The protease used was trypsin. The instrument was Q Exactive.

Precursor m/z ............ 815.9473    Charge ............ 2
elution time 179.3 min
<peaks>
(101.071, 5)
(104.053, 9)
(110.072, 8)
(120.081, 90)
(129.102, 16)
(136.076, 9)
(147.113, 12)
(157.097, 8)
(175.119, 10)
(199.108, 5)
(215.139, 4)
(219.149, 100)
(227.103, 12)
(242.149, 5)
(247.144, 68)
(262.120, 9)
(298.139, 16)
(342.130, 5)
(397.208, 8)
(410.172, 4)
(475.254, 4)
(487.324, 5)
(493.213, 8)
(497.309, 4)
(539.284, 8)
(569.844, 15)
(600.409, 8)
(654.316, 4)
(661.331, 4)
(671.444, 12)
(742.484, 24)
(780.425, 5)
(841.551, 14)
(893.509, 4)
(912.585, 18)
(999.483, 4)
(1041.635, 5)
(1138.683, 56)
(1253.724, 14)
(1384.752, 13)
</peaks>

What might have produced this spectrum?
FVMDPEAVAALQLVK
Chance of being right: 99%

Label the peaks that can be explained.
m/z 101.071: imm(Q)
m/z 104.053: imm(M)
m/z 120.081: imm(F)
m/z 129.102: y1-18
m/z 147.113: y1
m/z 199.108: int. PE-28
m/z 219.149: a2
m/z 227.103: int. PE
m/z 242.149: int. LQ
m/z 247.144: b2
m/z 298.139: int. PEA
m/z 342.130: int. DPE
m/z 397.208: int. PEAV
m/z 487.324: y4
m/z 493.213: b4
m/z 539.284: int. PEAVAA
m/z 569.844: y11(2+)
m/z 600.409: y5
m/z 671.444: y6
m/z 742.484: y7
m/z 841.551: y8
m/z 912.585: y9
m/z 1041.635: y10
m/z 1138.683: y11
m/z 1253.724: y12
m/z 1384.752: y13

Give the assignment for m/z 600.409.
m/z 600.409 is assigned as y5, that is, the last 5 residues (LQLVK), charge 1+.

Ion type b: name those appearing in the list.
b2 and b4.